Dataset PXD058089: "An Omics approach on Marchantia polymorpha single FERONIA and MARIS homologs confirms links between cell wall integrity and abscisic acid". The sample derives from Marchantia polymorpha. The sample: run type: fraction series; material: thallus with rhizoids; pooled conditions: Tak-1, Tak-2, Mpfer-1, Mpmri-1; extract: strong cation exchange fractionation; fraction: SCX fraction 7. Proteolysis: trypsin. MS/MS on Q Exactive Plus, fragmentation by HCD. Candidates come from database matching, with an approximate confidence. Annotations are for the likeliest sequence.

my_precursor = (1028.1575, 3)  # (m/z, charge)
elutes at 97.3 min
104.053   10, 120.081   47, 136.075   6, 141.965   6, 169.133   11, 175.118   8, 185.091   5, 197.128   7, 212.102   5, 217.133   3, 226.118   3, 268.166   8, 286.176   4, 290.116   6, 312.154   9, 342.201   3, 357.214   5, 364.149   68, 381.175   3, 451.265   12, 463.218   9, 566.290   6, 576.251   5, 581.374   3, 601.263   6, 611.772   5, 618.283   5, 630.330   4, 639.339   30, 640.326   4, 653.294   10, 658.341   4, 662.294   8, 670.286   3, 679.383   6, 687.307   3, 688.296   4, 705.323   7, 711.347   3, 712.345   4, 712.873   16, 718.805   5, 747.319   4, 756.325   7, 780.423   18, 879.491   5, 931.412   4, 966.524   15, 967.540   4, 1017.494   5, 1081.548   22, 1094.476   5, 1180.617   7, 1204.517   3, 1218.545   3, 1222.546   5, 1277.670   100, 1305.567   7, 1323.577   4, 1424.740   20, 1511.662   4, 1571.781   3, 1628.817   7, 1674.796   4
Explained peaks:
- 175.118: y1
- 451.265: y3
- 566.290: y4
- 679.383: y5
- 780.423: y6
- 879.491: y7
- 966.524: y8
- 1081.548: y9
- 1180.617: y10
- 1277.670: y11
- 639.339: y11++
- 1424.740: y12
- 712.873: y12++
- 1628.817: y14
- 286.176: b3
- 357.214: b4
- 618.283: b6
- 705.323: b7
- 931.412: b9
- 1094.476: b10
- 1222.546: b12
- 1323.577: b13
- 1511.662: b15
- 630.330: y11-H2O++
- 268.166: b3-H2O
- 601.263: b6-NH3
- 687.307: b7-H2O
- 688.296: b7-NH3
- 1204.517: b12-H2O
- 1305.567: b13-H2O
- 169.133: int(PV-CO)
- 185.091: int(SP)
- 197.128: int(PV)
- 290.116: int(TMG)
- 312.154: int(PVD)
- 104.053: imm(M)
- 120.081: imm(F)
- 136.075: imm(Y)
Leading candidate: ATIANM[Oxidation]SPEYGATMGFFPVDSVTLDYLR - 99%
Modified residues: oxidation on M6
Formula: C138H208N32O44S2
Backbone bonds with an ion: 21 of 27
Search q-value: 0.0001
Organism: Marchantia polymorpha
Precursor neutral mass: 3081.451 Da